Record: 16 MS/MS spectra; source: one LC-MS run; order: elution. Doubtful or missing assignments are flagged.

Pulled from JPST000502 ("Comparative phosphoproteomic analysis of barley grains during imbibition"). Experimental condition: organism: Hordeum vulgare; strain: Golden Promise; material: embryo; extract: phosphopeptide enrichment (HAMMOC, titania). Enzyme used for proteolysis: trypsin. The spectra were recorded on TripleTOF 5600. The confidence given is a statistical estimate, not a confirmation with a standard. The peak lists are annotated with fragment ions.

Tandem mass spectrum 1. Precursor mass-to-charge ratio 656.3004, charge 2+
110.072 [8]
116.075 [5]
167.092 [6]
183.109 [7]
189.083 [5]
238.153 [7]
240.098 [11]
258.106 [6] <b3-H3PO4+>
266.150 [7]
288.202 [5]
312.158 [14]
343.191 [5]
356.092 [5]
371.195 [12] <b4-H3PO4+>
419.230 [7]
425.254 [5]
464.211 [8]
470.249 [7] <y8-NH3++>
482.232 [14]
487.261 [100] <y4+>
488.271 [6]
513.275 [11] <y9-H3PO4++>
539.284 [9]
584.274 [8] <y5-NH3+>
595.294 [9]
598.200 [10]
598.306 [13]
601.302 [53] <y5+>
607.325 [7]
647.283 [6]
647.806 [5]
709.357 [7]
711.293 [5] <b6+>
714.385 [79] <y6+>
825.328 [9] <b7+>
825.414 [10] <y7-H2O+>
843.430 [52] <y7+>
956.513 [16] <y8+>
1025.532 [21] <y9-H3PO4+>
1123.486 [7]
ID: STS(+79.97)LELNPNTR (95%)
Formula: C50H87N16O23P | Precursor mass error: -0.4 ppm | Precursor neutral mass: 1310.586 Da

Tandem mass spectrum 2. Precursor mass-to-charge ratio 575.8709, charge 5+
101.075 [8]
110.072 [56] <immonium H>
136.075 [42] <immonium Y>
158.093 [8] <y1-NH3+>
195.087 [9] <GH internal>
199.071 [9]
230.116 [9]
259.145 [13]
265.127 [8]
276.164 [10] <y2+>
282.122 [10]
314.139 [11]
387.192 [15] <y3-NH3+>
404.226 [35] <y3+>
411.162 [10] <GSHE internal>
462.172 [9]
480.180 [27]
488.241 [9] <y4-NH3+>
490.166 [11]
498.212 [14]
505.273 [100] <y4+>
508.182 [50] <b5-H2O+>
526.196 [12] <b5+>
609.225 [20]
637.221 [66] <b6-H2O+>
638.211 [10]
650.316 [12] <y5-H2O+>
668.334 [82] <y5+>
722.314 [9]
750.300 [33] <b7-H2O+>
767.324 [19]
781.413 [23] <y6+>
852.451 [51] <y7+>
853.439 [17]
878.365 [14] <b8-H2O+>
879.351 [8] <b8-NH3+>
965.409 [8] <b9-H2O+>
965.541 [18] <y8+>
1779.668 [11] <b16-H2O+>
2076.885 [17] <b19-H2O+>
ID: EDGSHELQSEC(+57.02)GHHGHILALYTQTR (90%)
Formula: C120H183N39O42S | Precursor mass error: +2.7 ppm | Precursor neutral mass: 2874.318 Da

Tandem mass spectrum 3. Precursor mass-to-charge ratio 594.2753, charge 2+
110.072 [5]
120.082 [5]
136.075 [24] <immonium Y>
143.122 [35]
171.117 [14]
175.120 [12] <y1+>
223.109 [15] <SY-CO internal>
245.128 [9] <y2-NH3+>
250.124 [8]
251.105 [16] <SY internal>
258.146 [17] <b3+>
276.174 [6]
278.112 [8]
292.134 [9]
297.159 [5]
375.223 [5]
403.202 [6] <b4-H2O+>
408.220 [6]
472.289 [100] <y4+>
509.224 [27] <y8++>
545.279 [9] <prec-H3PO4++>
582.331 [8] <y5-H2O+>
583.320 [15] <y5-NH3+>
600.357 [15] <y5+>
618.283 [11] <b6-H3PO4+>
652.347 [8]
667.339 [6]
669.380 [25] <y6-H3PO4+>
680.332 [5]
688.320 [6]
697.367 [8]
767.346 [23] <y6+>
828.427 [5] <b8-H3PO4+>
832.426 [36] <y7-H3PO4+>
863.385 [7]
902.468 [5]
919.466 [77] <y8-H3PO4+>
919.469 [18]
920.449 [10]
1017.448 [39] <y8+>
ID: GISYS(+79.97)QPLSR (99%)
Formula: C48H79N14O19P | Precursor mass error: -1.9 ppm | Precursor neutral mass: 1186.536 Da

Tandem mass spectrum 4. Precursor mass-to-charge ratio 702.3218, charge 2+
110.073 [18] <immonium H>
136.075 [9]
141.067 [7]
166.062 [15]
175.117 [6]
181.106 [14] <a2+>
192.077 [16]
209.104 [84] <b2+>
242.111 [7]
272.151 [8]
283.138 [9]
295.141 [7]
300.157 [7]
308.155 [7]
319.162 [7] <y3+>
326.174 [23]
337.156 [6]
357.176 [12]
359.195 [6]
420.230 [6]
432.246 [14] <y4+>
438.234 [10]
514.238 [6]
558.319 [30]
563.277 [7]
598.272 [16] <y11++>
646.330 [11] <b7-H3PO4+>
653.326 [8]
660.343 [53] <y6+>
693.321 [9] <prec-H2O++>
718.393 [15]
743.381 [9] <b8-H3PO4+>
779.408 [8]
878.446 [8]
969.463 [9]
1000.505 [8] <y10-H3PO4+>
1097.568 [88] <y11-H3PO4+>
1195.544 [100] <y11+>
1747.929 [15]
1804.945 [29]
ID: AHPGSLT(+79.97)PMLGDK (80%) / AHPGS(+79.97)LTPMLGDK (15%)
These differ only in where the modification sits.
Precursor neutral mass: 1402.629 Da

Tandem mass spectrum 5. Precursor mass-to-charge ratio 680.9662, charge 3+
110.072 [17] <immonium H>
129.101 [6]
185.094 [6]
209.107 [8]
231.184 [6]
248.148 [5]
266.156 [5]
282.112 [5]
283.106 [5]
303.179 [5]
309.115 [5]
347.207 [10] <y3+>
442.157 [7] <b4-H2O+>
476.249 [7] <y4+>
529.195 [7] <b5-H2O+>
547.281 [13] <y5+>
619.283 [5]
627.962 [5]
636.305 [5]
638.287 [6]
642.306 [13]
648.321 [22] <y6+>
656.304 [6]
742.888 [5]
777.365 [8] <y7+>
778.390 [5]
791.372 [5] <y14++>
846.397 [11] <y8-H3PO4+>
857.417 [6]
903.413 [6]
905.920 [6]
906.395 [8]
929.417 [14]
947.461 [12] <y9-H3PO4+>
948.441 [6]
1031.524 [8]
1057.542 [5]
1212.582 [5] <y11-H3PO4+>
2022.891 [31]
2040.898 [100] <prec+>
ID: ETNDSLAHKTS(+79.97)ETAEATR (80%) / ETNDSLAHKT(+79.97)SETAEATR (5%) / ETNDS(+79.97)LAHKTSETAEATR (5%)
These differ only in where the modification sits.
Precursor neutral mass: 2039.877 Da

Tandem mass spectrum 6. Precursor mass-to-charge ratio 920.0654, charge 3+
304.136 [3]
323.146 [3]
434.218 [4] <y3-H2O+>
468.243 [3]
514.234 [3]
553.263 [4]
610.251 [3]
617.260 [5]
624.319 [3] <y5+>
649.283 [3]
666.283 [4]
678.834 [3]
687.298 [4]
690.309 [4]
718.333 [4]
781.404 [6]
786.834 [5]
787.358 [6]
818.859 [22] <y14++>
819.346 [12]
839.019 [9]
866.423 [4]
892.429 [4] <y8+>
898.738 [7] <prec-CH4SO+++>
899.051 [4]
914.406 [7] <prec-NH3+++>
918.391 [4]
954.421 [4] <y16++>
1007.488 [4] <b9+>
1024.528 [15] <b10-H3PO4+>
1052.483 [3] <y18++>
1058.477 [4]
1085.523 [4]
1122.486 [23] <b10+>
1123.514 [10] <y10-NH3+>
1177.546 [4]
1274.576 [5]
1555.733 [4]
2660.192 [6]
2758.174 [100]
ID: SGVPFS(+79.97)PVRDPHM(+15.99)DM(+15.99)TNGPATNYR (45%) / S(+79.97)GVPFSPVRDPHM(+15.99)DM(+15.99)TNGPATNYR (45%)
These differ only in where the modification sits.
Precursor neutral mass: 2757.174 Da

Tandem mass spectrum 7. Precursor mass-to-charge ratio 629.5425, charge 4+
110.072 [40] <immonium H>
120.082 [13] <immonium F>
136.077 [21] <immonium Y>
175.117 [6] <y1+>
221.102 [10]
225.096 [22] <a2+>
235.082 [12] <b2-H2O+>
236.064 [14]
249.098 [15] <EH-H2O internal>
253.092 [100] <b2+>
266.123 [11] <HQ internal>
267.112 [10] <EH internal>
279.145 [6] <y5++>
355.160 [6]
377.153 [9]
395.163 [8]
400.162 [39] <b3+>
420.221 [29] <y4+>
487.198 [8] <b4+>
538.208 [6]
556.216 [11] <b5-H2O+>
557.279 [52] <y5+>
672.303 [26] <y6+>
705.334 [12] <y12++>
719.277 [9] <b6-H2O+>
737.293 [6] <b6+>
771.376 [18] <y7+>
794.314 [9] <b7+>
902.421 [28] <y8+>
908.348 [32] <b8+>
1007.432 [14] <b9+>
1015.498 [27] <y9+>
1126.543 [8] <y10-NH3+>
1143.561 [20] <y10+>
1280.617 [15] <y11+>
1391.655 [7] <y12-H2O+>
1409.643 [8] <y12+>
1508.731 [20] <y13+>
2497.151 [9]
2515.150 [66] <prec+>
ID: DHFSSYGNVVEHQIMVDHSTGR (99%)
Formula: C107H159N33O36S | Precursor mass error: +2.5 ppm | Precursor neutral mass: 2514.141 Da

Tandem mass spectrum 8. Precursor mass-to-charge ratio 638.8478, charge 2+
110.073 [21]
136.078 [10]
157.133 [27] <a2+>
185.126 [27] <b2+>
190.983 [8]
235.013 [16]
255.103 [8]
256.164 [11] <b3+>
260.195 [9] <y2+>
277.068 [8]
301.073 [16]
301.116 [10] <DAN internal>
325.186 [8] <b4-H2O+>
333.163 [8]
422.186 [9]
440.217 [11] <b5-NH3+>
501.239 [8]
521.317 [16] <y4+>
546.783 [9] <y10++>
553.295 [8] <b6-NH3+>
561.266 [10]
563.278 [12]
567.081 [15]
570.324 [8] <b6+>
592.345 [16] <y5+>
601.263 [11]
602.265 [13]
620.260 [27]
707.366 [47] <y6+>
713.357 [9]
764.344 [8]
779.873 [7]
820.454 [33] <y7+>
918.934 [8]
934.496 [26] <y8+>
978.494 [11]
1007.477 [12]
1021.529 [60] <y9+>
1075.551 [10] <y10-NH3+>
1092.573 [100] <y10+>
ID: AIASNIDANFLK (99%)
Formula: C57H93N15O18 | Precursor mass error: -1.0 ppm | Precursor neutral mass: 1275.681 Da

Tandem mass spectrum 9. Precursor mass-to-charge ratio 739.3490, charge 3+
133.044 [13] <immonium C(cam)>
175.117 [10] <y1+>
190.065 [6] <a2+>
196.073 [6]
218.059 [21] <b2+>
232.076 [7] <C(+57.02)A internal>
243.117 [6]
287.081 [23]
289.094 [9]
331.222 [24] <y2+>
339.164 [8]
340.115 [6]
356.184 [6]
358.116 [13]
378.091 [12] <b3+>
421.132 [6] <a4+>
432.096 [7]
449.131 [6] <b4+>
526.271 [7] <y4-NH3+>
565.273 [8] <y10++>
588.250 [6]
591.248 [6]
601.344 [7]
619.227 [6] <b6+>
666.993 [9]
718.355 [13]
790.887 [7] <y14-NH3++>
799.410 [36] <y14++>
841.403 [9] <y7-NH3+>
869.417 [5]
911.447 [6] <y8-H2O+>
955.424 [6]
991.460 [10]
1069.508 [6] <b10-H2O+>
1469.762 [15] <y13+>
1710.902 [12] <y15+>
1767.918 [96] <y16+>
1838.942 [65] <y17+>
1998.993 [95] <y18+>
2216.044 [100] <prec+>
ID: GC(+57.02)C(+57.02)AGIQNLLAEANNSPDRR (90%)
Formula: C87H146N32O32S2 | Precursor mass error: +1.3 ppm | Precursor neutral mass: 2215.025 Da

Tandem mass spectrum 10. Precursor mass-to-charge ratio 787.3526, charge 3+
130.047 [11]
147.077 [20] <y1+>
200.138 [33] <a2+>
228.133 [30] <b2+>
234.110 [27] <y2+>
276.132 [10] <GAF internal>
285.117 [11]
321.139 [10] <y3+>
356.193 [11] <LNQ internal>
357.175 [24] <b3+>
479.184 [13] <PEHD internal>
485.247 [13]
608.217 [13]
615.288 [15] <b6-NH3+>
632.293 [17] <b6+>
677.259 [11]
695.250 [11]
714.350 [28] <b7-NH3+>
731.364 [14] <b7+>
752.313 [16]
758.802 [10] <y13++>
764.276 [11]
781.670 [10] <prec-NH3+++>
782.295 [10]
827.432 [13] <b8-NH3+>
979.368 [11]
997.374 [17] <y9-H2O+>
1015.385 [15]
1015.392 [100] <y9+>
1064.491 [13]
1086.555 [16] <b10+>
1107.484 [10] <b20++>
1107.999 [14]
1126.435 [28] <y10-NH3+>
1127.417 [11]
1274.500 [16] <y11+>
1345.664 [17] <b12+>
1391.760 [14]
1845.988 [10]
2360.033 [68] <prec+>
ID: NLEGAFVLNQMQPEHDESSSQ (99%)
Formula: C98H150N28O38S | Precursor mass error: -1.1 ppm | Precursor neutral mass: 2359.036 Da

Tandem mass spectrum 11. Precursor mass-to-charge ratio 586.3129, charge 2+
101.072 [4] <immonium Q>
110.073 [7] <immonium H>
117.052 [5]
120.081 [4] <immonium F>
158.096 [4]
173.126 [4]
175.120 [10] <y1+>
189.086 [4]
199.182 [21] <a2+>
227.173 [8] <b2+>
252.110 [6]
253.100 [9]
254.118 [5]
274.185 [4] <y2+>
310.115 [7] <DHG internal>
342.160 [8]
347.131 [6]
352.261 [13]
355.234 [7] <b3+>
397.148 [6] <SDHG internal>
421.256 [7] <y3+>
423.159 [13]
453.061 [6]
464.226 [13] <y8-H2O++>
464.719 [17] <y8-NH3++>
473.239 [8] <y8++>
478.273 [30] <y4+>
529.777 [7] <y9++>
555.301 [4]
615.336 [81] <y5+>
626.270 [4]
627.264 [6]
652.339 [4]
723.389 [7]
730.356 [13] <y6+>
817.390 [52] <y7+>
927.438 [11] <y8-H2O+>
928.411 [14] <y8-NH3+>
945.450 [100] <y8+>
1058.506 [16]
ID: IIQSDHGFVR (99%)
Formula: C52H82N16O15 | Precursor mass error: -2.8 ppm | Precursor neutral mass: 1170.611 Da

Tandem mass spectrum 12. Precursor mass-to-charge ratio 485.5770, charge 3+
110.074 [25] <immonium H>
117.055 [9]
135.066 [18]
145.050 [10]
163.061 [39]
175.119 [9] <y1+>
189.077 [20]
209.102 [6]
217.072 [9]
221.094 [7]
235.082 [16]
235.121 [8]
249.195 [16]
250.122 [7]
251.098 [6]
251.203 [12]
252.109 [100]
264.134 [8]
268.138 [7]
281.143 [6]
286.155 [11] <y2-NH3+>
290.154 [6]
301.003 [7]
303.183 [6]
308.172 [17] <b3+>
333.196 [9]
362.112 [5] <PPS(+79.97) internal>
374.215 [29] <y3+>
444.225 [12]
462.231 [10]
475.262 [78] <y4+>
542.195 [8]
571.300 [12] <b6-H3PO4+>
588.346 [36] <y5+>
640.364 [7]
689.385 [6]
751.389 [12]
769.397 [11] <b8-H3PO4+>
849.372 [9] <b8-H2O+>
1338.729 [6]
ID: VAHPPS(+79.97)PTLTAQR (99%)
Formula: C60H100N19O21P | Precursor mass error: +0.9 ppm | Precursor neutral mass: 1453.709 Da

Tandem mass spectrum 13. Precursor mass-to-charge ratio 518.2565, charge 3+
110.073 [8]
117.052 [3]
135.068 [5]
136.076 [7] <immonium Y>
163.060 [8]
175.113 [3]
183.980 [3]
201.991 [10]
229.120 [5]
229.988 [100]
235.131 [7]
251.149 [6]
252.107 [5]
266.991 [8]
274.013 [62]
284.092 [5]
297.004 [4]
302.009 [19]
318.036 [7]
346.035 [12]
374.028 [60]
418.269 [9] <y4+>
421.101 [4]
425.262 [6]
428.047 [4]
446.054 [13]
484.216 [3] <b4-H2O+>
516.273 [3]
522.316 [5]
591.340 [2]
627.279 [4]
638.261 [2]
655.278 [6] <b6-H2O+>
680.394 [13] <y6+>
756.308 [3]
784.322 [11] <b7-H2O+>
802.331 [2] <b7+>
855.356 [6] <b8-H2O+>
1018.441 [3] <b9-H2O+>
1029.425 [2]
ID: EESRGNEAYVASIK (60%) / none of these (40%)
Precursor neutral mass: 1551.748 Da

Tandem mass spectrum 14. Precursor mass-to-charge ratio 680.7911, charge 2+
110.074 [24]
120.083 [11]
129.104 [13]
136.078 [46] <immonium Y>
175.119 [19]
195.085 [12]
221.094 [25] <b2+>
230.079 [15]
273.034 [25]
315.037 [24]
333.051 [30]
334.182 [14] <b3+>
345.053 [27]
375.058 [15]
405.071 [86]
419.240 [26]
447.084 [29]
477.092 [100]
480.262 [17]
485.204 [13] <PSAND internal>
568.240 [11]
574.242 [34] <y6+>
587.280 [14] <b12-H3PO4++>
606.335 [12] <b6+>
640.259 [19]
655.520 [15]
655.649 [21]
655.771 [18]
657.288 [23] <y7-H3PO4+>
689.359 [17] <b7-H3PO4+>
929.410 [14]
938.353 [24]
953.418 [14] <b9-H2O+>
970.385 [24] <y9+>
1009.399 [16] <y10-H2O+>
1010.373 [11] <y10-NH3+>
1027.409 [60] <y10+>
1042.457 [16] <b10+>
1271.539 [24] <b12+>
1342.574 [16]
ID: YGIGSKT(+79.97)PSANDA (95%)
Formula: C54H86N15O24P | Precursor mass error: -2.3 ppm | Precursor neutral mass: 1359.568 Da

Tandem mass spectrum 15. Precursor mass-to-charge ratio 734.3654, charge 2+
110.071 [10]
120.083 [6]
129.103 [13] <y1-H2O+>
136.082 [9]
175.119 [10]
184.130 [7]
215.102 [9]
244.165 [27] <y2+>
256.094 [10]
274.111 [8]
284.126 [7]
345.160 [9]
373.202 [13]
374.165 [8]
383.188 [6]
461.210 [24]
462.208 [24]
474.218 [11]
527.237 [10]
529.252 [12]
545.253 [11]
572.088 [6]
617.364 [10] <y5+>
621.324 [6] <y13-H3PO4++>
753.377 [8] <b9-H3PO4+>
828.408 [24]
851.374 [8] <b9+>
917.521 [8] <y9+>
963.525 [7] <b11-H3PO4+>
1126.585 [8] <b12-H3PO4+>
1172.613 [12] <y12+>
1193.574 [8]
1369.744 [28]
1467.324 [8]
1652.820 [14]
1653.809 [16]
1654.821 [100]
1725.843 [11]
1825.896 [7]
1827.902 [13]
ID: KS(+79.97)PSASAAAPLYPK (85%) / none of these (15%)
Formula: C63H103N16O22P | Precursor mass error: -0.5 ppm | Precursor neutral mass: 1466.716 Da
Probable co-eluting peptide: ASDVTAPGGGALAGGSRPVDGGGDR/3 at m/z 733.03, with y1+ 175.119, y5+ 461.210, b5+ 474.218, b6+ 545.253, y19+ 1652.820

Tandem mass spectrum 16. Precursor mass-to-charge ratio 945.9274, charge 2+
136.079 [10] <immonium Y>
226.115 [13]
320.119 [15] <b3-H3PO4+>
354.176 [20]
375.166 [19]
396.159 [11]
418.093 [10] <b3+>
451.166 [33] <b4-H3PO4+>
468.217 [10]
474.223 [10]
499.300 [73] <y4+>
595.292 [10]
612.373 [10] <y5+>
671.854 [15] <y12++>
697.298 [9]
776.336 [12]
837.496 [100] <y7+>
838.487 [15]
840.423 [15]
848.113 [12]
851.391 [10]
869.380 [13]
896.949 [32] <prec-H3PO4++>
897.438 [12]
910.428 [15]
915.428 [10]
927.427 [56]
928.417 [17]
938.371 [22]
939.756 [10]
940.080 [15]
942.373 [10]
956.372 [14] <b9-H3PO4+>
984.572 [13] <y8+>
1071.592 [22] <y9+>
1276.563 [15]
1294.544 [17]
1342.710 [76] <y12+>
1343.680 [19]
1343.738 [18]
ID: S(+79.97)YSMPSSSFPQLPNIR (60%) / SYS(+79.97)MPSSSFPQLPNIR (30%)
These differ only in where the modification sits.
Precursor neutral mass: 1889.840 Da